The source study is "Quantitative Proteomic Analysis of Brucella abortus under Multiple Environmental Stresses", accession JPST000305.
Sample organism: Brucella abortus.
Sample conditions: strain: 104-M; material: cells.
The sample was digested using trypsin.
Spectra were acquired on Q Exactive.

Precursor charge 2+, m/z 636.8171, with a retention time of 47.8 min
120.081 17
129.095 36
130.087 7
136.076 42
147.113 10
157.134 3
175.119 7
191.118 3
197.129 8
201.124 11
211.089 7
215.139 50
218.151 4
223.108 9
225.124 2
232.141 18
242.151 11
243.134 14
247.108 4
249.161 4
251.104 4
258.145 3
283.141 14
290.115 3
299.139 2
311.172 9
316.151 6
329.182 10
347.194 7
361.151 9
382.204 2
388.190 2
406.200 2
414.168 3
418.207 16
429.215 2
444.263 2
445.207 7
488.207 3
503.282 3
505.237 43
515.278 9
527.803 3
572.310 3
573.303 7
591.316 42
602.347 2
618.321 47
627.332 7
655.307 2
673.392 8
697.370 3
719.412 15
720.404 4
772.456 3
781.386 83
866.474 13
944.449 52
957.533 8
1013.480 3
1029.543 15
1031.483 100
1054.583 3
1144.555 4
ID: GAISYYLSGEGR, 99%
Molecular formula: C56H85N15O19 | Bonds covered: 9 of 11 | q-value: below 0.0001 | Order taken from the database: G1-A2, G9-E10
Fragment annotation: Imm-Y at 136.08, y1 at 175.12, int IS at 201.12, int SY-CO at 223.11, y2 at 232.14, b3 at 242.15, int SY at 251.10, int LSG at 258.15, b4-H2O at 311.17, b4 at 329.18, int SYY at 414.17, y4 at 418.21, y5-NH3 at 488.21, y5 at 505.24, y6 at 618.32, b6 at 655.31, y7 at 781.39, y8 at 944.45, y9 at 1031.48, y10 at 1144.56